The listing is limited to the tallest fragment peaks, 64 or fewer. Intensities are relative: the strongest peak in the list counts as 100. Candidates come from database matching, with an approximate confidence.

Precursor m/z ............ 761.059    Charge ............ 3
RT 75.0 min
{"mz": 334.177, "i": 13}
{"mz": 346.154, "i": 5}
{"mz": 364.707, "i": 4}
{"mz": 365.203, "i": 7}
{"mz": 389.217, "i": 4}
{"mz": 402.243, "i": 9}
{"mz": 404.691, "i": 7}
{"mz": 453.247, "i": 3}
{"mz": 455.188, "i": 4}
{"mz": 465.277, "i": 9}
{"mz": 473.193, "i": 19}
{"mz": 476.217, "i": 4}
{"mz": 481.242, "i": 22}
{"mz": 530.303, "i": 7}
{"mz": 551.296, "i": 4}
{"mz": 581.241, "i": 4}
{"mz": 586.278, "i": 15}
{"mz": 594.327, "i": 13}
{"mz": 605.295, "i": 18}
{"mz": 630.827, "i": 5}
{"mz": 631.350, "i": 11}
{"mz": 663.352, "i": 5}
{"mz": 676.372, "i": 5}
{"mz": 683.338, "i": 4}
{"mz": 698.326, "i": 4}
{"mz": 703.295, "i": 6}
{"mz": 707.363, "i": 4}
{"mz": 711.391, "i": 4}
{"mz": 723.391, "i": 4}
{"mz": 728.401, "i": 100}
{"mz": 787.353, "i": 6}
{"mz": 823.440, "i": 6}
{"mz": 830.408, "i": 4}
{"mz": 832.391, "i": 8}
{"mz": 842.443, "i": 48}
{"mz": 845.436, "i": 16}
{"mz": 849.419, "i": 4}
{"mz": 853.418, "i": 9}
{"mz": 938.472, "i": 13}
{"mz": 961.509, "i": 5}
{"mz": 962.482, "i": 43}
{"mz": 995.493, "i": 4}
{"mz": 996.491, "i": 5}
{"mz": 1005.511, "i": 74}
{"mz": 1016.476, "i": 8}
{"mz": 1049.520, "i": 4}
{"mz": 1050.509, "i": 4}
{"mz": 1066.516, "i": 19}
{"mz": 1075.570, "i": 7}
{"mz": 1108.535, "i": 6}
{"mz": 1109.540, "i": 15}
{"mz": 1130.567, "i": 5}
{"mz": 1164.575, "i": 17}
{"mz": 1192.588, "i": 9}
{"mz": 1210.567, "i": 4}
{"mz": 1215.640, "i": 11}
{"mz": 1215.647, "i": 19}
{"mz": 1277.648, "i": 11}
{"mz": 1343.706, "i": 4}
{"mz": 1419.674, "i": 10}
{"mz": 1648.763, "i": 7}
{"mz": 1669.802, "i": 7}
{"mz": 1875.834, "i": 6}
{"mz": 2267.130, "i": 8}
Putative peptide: GYIFIQTDQPIYNPTQQVR
Confidence in the match: confident, 99%
Mods: none; Chemical formula: C104H157N27O31; Calculated mass: 2280.1539 Da; Matched intensity: 52%; Cleavages seen: 12 of 18; Neutral mass: 2280.155 Da; Order not shown by the fragments: G1-I3, Q6-T7, P10-I11, Q17-R19
Marked peaks: 334.177 b3; 364.707 y6 2+; 389.217 FIQ internal; 402.243 y3; 453.247 a4; 481.242 b4; 530.303 y4; 551.296 y9-NH3 2+; 594.327 b5; 631.350 y5; 663.352 y11-H2O 2+; 711.391 y6-NH3; 728.401 y6; 823.440 b7; 842.443 y7; 938.472 b8; 1005.511 y8; 1066.516 b9; 1215.647 y10; 1343.706 y11; 1669.802 y14-H2O

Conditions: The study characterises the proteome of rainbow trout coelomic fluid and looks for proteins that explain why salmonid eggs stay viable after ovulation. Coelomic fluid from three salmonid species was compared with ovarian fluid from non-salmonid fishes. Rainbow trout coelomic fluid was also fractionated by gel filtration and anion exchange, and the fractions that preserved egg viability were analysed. Cleaved with trypsin. The instrument in this experiment was timsTOF Pro.